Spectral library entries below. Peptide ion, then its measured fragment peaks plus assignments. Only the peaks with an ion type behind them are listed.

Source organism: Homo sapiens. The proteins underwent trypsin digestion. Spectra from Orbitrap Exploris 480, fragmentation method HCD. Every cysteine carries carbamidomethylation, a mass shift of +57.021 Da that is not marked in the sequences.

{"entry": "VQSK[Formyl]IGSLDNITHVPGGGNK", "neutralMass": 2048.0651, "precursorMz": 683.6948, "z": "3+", "productMz": [211.108,228.134,244.129,315.166,357.213,453.245,471.256,529.272,547.290,628.340,704.861,733.372,765.399,789.914,866.446,867.958,902.968,911.474,966.992,1093.572,1208.596,1465.739], "rel_int": [28,66,27,8,9,9,8,100,7,18,13,79,13,51,28,19,10,90,7,8,9,11], "annotation": ["b2-NH3","b2","y2-NH3","b3","int(SK[Formyl]I)","b4-H2O","b4","y6","y11²⁺","y7","y14²⁺","y15²⁺","y8","y16²⁺","y9","y17²⁺","y18-NH3²⁺","y18²⁺","y19-NH3²⁺","y11","y12","y15"]}
Assignment confidence: probable

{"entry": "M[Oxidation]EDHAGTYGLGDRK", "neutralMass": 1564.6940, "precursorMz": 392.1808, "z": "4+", "productMz": [238.135,294.677,303.214,323.187,376.181,376.432,404.719,430.546,465.172,475.262,483.753,519.273,588.346,593.231,645.367,758.276], "rel_int": [19,12,11,15,59,54,19,10,10,100,16,9,15,4,29,6], "annotation": ["y4²⁺","y5²⁺","y2","y6²⁺","precursor-CH4SO⁴⁺","precursor-CH4SO⁴⁺ iso1","y7²⁺","y12³⁺","b4-CH4SO","y4","y9²⁺","y10²⁺","y5","b6-CH4SO","y6","b7"]}
Assignment confidence: probable
Competing matches: MEDH[Oxidation]AGTYGLGDRK (outside chance)

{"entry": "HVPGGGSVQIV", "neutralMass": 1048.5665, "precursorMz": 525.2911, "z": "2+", "productMz": [209.139,228.134,231.170,237.134,269.124,287.640,296.645,337.174,341.218,346.180,356.156,359.228,401.203,410.208,455.224,466.750,505.251,574.273,592.283,663.356,673.340,691.351,791.415,801.398,813.443,819.409,932.494], "rel_int": [11,9,26,16,2,9,6,27,6,13,4,2,2,4,5,2,3,28,45,4,8,29,5,2,4,100,6], "annotation": ["a2","int(VQ)","y2","b2","int(PGGG)","b7-H2O²⁺","b7²⁺","b8-H2O²⁺","y3-H2O","b8²⁺","int(PGGGS)","y3","b9-H2O²⁺","b9²⁺","int(PGGGSV)","b10²⁺","b6","b7-H2O","b7","a8","b8-H2O","b8","a9","b9-H2O","y9","b9","b10"]}
Assignment confidence: secure

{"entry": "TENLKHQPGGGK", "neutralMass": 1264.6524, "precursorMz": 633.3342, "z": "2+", "productMz": [200.139,203.102,204.134,228.134,231.097,261.155,266.124,318.177,345.140,415.229,430.229,458.224,461.266,509.774,518.288,526.261,543.288,560.280,582.809,624.327,624.824,680.346,705.366,723.376,808.441,834.407,851.435,921.525,1005.510,1035.568,1062.531], "rel_int": [7,19,8,4,32,10,6,8,41,100,12,18,6,9,54,17,17,5,10,39,39,65,30,5,39,5,55,13,5,21,4], "annotation": ["int(NL-CO)","a2","y2","int(NL)","b2","y3","int(HQ)","y4","b3","y5","a4","b4","y9²⁺","y10-NH3²⁺","y10²⁺","y6-NH3","y6","b11²⁺","y11²⁺","precursor-H2O²⁺","precursor-NH3²⁺","y7","b6-H2O","b6","y8","b7-NH3","b7","y9","b9","y10","b10"]}
Assignment confidence: secure

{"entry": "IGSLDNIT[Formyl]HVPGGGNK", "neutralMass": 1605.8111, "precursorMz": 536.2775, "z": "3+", "productMz": [201.123,230.077,240.134,258.145,261.155,265.140,432.220,438.719,481.240,490.245,504.265,512.246,529.272,561.287,610.288,618.801,628.340,675.343,718.859,738.365,738.862,747.369,765.399,876.430,894.442,1007.526,1121.563,1236.603], "rel_int": [3,3,6,7,3,9,6,5,3,4,2,3,75,14,2,28,10,15,27,15,19,100,7,14,4,4,3,3], "annotation": ["int(SL)","int(DN)","b3-H2O","b3","y2","y6²⁺","y5","y9-H2O²⁺","b9-H2O²⁺","b9²⁺","y10²⁺","y6-NH3","y6","y11²⁺","y12-NH3²⁺","y12²⁺","y7","y13²⁺","y14²⁺","y15-H2O²⁺","y15-NH3²⁺","y15²⁺","y8","y9-H2O","y9","y10","y11","y12"]}
Assignment confidence: probable